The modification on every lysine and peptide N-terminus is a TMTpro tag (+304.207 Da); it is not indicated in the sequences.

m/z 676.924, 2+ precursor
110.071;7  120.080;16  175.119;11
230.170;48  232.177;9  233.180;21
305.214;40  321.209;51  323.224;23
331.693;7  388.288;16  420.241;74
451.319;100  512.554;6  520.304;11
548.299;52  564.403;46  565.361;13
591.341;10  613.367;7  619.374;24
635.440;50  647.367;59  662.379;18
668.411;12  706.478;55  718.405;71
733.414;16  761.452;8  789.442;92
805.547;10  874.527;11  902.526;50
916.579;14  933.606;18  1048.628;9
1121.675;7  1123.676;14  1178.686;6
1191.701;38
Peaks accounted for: 451.32 is y1 +K, 564.40 is y2 +I, 635.44 is y3 +A, 706.48 is y4 +A, 805.55 is y5 +V, 933.61 is y6 +Q, 420.24 is b1 +D, 548.30 is b2 +Q, 647.37 is b3 +V, 718.41 is b4 +A, 789.44 is b5 +A, 902.53 is b6 +I, 916.58 is y6-NH3, 520.30 is a2, 619.37 is a3, 761.45 is a5, 874.53 is a6, 668.41 is parent-NH3²⁺, 305.21 is whole tag
Leading candidate: DQVAAIK
Confidence in the match: almost certain
Competing matches: n/a
Modified residues: only the fixed ones
Molecular formula: C48[13C]14H107N11[15N]4O17
Monoisotopic mass: 1351.8320 Da
Share of listed intensity explained: 69%
Bonds covered: 6 of 6
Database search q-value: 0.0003
Source protein: Guanine nucleotide-binding protein subunit alpha-14 (Gna14, P30677)
Residues: 123-129
Organism: Mus musculus
Observed mass: 1351.833 Da
Order not fixed by the main ion series: none

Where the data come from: Source organism: Mus musculus. Sample conditions: strain: C57BL/6J; genotype: wild type; mixed in run: ages 6, 15, 24 and 30 months. Protease: trypsin. Spectra were acquired on Orbitrap Fusion Lumos.